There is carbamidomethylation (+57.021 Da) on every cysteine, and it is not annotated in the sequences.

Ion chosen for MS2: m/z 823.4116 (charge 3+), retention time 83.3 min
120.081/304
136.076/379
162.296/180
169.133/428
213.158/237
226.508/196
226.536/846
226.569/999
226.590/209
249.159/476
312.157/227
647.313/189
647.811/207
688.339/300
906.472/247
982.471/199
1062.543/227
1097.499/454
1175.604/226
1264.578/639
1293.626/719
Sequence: YIGSGKLDGNGIPVDFFNDVNAR (low, 60%); or something else (low, 40%)
Observed mass: 2467.213 Da
Ion assignments:
m/z 1293.626: y11
m/z 249.159: a2
m/z 1097.499: y9
m/z 136.076: imm. Y
m/z 120.081: imm. F
m/z 688.339: y6
m/z 312.157: int. PVD
m/z 1175.604: b12
m/z 647.811: y11++ isotope
m/z 982.471: y8
m/z 647.313: y11++

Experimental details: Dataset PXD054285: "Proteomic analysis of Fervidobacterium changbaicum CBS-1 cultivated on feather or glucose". The sample derives from Fervidobacterium changbaicum. The sample: strain: CBS-1; genome: CP026721. The proteins were cleaved with trypsin. Acquisition instrument: Orbitrap Exploris 480.